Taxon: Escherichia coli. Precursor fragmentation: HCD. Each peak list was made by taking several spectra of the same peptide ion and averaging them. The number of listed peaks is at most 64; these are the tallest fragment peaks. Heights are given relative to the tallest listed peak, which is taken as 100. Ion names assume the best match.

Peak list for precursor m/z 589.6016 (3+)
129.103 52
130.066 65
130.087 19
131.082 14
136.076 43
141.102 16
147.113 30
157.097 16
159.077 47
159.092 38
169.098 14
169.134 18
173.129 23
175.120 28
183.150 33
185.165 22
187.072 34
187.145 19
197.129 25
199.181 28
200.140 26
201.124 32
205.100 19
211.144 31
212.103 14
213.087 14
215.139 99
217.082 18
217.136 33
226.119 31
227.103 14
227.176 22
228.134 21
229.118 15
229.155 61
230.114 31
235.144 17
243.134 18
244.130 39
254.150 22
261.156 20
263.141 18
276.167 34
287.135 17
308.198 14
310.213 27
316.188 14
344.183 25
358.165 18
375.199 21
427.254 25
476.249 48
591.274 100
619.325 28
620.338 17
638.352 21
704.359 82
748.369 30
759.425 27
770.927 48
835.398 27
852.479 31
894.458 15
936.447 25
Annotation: {"147.113": "y1", "261.156": "y2", "131.082": "y2++", "375.199": "y3", "476.249": "y4", "591.274": "y5", "704.359": "y6", "835.398": "y7", "936.447": "y8", "159.077": "b2", "129.103": "y1-H2O", "130.087": "y1-NH3", "244.130": "y2-NH3", "230.114": "y4-NH3++", "287.135": "y5-H2O++", "254.150": "b3-H2O", "358.165": "IED internal", "159.092": "Imm-W"}
Possible identities:
  ASIEDWETMIDTNNK, confident
Mods: none
Theoretical neutral mass: 1765.7829 Da
Bond coverage: 9 of 14
Order taken from the database: A1-S2, I3-E7